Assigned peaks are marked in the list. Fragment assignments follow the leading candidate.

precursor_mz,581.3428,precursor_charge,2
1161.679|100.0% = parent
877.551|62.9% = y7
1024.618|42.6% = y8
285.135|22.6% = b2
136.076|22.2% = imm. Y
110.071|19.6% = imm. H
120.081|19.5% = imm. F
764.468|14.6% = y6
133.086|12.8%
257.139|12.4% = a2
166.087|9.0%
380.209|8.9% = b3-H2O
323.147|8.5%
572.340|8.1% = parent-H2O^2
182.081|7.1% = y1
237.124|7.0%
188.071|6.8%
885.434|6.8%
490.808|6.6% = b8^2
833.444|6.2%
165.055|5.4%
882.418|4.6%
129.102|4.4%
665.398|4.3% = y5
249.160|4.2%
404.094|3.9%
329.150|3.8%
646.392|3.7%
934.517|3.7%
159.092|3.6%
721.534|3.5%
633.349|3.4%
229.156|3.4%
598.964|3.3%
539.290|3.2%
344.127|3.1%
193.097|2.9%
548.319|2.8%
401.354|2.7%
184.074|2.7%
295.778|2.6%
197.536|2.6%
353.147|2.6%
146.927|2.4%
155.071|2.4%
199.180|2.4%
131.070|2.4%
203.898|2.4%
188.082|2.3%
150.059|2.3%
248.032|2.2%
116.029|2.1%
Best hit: HFLVTRLLY [0.99]
Modified residues: none
Molecular formula: C57H88N14O12
Bonds covered: 5 of 8
From protein: Nuclear pore complex protein Nup85 (NUP85, Q9BW27)
Location: 306-314
Precursor neutral mass: 1160.671 Da
Order taken from the database: T5-L8

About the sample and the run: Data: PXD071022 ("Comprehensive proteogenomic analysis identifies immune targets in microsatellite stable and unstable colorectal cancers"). The sample was sourced from Homo sapiens. Sample details: material: primary tumor tissue (colon); clinical group: mucinous adenocarcinoma; extract: HLA class I peptides (W6/32 immunoprecipitation). These are peptides measured without any protease digest. MS instrument: Orbitrap Ascend.